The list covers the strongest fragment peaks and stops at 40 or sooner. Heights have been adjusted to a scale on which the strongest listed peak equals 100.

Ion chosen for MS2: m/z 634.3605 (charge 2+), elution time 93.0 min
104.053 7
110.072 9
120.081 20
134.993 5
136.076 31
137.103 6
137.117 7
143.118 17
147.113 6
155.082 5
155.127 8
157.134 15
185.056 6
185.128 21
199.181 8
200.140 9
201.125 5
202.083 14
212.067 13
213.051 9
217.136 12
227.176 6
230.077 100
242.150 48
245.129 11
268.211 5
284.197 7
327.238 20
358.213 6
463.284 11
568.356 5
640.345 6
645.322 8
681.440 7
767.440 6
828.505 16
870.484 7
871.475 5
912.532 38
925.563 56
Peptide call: DNLPFLNSVLK[Label:13C(6)15N(2)], secure, 99%
Modified residues: a heavy SILAC label on K11
Intensity explained: 50%
Bonds covered: 7 of 10
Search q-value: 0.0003
Protein match: Inositol polyphosphate 4-phosphatase type II (INPP4B, O15327)
Taxon: Homo sapiens
Measured neutral mass: 1266.706 Da
Order taken from the database: D1-N2, N7-V9
Marked peaks:
  230.077 b2
  925.563 y8
  120.081 imm. F
  828.505 y7
  202.083 a2
  212.067 b2-H2O
  217.136 PF-CO internal
  245.129 PF internal
  463.284 y8 2+
  213.051 b2-NH3
  155.127 y1
  681.440 y6
  137.117 y1-H2O
  358.213 LPF internal
  568.356 y5
  268.211 y2

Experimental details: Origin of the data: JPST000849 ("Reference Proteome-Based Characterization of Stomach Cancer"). The sample was taken from Homo sapiens. Sample details: strain: SNU-1; material: cells; health: stomach cancer; fraction: fraction 7. Enzyme used for proteolysis: trypsin. Fragment spectra were generated by HCD and measured on Q Exactive.